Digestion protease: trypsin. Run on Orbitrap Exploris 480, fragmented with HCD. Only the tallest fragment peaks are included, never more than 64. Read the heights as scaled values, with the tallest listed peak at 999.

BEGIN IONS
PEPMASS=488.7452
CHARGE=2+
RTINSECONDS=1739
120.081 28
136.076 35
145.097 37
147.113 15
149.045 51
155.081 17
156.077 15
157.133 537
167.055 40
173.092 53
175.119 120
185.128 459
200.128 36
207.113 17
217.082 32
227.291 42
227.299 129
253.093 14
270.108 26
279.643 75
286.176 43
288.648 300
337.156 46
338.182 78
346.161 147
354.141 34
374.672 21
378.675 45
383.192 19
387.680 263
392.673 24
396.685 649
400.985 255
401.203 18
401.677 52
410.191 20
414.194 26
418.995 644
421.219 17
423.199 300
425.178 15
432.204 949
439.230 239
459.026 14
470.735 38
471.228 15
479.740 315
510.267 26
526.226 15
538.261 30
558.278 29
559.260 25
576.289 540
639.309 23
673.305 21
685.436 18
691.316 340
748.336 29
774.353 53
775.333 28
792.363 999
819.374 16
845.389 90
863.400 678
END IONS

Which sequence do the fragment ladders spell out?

The precursor is at m/z 488.7452, its charge is 2+, and its neutral mass is 975.476 Da.

The y ladder begins at 19.018 (water plus a proton) and is read from the C-terminus:
y1 175.119: +156.101 = R
y2 338.182: +163.063 = Y
y3 439.230: +101.048 = T
y4 576.289: +137.059 = H
y5 691.316: +115.027 = D
y6 792.363: +101.047 = T
y7 863.400: +71.037 = A
Going from the last y ion to the whole peptide (MH+): 113.08 = L/I

b ladder (N-terminus first), start = proton (1.007):
b2 185.128: +184.121 = possibly A + L/I (order not shown)
b3 286.176: +101.048 = T
b4 401.203: +115.027 = D
b5 538.261: +137.058 = H
b6 639.309: +101.048 = T
Spacing between the final b ion and MH+ minus water: 319.16 = possibly R + Y (order not shown)

Peptide match IATDHTYR; calc. mass 975.477 Da. The steps do not tell L from I, so the letters chosen there are not shown by the ladders.

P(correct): 99%
Fragment ions: 136.076: imm Y, 145.097: internal-AT-CO, 155.081: internal-AT-H2O, 157.133: a_2, 173.092: internal-AT, 175.119: y_1, 185.128: b_2, 217.082: internal-TD, 253.093: internal-DH, 279.643: y_4-H2O^2+, 286.176: b_3, 288.648: y_4^2+, 337.156: y_5-H2O^2+, 338.182: y_2, 346.161: y_5^2+, 354.141: internal-TDH, 383.192: b_4-H2O, 387.680: y_6-H2O^2+, 396.685: y_6^2+, 401.203: b_4, 421.219: y_3-H2O, 423.199: y_7-H2O^2+, 425.178: internal-ATDH, 432.204: y_7^2+, 439.230: y_3, 479.740: p-H2O^2+, 510.267: a_5, 538.261: b_5, 558.278: y_4-H2O, 559.260: y_4-NH3, 576.289: y_4, 639.309: b_6, 673.305: y_5-H2O, 691.316: y_5, 774.353: y_6-H2O, 775.333: y_6-NH3, 792.363: y_6, 845.389: y_7-H2O, 863.400: y_7